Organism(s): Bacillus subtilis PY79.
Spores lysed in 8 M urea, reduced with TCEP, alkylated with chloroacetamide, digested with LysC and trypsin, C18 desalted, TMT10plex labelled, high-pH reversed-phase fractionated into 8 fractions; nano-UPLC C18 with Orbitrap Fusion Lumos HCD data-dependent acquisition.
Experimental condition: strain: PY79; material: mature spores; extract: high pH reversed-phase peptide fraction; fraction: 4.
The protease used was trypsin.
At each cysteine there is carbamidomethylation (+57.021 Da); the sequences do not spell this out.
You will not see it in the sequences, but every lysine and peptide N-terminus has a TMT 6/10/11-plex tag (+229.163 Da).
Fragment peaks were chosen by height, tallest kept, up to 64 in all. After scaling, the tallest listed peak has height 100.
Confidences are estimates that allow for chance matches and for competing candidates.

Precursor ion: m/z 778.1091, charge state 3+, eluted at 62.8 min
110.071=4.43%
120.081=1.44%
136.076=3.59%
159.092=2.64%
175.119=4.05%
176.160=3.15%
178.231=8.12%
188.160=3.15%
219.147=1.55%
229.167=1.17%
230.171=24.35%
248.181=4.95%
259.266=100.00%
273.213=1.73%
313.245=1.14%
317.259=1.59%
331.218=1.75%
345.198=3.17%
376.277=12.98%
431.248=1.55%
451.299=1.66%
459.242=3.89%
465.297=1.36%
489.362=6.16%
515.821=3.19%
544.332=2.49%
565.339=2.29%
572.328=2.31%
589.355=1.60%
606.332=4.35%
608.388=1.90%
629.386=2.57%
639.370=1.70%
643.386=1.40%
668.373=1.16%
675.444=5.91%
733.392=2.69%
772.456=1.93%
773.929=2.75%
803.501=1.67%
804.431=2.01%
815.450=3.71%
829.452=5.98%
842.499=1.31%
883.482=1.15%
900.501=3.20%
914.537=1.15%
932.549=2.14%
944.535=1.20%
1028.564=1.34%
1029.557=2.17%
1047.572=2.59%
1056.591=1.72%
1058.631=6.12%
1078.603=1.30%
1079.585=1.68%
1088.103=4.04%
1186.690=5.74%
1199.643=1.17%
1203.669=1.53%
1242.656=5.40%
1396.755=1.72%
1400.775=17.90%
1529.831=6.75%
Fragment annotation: imm. W = 159.092, intact tag = 230.171, b1 = 345.198, y1 = 376.277, a2 = 431.248, b2 = 459.242, b4^2 = 465.297, y2 = 489.362, a3 = 544.332, b6^2 = 565.339, b3 = 572.328, b8^2 = 643.386, y3 = 675.444, y4 = 803.501, b11^2 = 829.452, y5-H2O = 914.537, y5 = 932.549, y6-H2O = 1029.557, y6 = 1047.572, b5 = 1058.631, b7 = 1186.690, y8 = 1203.669, b9 = 1400.775, b10 = 1529.831
Possible peptides:
- DNLKEAGVDEQWLK - secure, 99%
Modifications: only the fixed ones | Chemical formula: C96[13C]12H173N22[15N]3O31 | Calculated monoisotopic mass: 2331.3043 Da | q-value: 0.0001 | Source protein: UPF0702 transmembrane protein YetF (yetF, O31533) | Position in protein: 182-195 | Protein's organism: Bacillus subtilis